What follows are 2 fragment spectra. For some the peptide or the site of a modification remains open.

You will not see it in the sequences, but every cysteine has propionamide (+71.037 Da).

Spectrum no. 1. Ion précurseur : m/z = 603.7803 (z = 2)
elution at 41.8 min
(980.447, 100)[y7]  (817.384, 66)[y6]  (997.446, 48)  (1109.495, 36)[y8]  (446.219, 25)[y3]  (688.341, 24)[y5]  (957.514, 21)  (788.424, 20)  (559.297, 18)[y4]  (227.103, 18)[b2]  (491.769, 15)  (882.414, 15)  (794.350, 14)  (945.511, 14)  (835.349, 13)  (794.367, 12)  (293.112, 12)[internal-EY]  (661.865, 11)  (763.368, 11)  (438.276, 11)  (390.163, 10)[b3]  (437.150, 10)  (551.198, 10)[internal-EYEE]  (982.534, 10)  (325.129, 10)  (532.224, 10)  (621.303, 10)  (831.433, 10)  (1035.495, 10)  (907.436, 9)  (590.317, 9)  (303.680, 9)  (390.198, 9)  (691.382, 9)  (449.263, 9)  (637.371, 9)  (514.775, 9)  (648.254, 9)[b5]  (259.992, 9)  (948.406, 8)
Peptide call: PEYEELCPR
ID confidence: 99%
Mass error: +6.1 ppm
From protein: Fibrillin-1 (FBN1, P35555)
Species: Homo sapiens
Residues the ladder does not order: C7-R9

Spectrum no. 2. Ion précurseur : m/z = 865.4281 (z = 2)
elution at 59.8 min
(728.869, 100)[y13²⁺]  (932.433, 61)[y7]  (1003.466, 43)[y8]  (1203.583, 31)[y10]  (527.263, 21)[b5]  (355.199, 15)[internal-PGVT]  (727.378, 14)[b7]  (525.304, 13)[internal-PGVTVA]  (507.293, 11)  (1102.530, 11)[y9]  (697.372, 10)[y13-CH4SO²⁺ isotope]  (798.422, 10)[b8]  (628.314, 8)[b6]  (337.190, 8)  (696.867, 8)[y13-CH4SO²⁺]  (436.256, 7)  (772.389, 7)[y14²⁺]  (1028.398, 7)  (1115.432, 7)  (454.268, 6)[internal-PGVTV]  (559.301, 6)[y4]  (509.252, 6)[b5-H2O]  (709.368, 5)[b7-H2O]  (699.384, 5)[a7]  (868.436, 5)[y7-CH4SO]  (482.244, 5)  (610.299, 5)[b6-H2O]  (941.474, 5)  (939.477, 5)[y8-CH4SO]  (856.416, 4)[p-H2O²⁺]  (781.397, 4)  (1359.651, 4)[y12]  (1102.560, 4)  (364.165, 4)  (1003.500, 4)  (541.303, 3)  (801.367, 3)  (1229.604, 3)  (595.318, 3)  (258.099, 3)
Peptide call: WSPGVTVAPEM(ox)CPIR
ID confidence: 80%
Next best: WSPGVTVAP(ox)EMCPIR - 20%
Localization is not certain.
From protein: Fibrillin-1 (FBN1, P35555)
Species: Homo sapiens

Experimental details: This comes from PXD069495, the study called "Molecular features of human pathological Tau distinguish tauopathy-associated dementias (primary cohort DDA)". Organism: Homo sapiens. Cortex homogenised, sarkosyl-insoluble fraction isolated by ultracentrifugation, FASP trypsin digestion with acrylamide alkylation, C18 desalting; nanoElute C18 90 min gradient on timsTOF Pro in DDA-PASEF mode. Recorded for this sample: material: cerebral cortex; clinical group: Alzheimer disease; extract: sarkosyl-insoluble fraction. Peptides were generated by digestion with trypsin. Recorded on timsTOF Pro.